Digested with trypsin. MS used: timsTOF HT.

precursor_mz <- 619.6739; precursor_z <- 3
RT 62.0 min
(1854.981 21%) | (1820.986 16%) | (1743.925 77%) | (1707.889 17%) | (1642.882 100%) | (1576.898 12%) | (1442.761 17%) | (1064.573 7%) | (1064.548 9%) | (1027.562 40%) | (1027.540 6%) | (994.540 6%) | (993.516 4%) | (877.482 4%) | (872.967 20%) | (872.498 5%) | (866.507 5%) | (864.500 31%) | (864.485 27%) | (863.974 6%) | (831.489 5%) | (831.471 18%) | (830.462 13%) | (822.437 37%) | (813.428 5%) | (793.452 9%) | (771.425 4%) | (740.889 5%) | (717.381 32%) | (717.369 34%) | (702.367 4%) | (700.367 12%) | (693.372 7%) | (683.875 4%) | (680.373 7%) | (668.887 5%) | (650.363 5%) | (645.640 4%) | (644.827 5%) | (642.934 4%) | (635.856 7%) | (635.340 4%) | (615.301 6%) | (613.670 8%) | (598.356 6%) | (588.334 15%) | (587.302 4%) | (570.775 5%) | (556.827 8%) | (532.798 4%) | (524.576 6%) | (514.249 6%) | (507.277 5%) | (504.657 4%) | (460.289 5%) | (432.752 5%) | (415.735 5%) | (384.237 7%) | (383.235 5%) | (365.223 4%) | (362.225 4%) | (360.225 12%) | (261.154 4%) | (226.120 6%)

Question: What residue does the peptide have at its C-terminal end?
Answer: K = lysine.

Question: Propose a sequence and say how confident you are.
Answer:
1. ITTVGHAIAYIEEVVNK (0.99)

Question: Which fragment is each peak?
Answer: 261.154 [y2], 360.225 [y3], 415.735 [y7^2], 432.752 [b9^2], 588.334 [y5], 613.670 [precursor-H2O^3], 635.340 [b12^2], 680.373 [b7], 693.372 [y12^2], 717.381 [y6], 771.425 [y14^2], 793.452 [b8], 813.428 [y7-NH3], 830.462 [y7], 864.500 [b9], 993.516 [y8], 1027.562 [b10], 1064.573 [y9], 1442.761 [y13], 1642.882 [y15], 1743.925 [y16]

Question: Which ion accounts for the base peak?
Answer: At m/z 1642.882 the ion is y15, which denotes the last 15 residues (TVGHAIAYIEEVVNK), charge 1+.

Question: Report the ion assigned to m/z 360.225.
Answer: The ion at m/z 360.225 is y3, corresponding to the last 3 residues (VNK), charge 1+.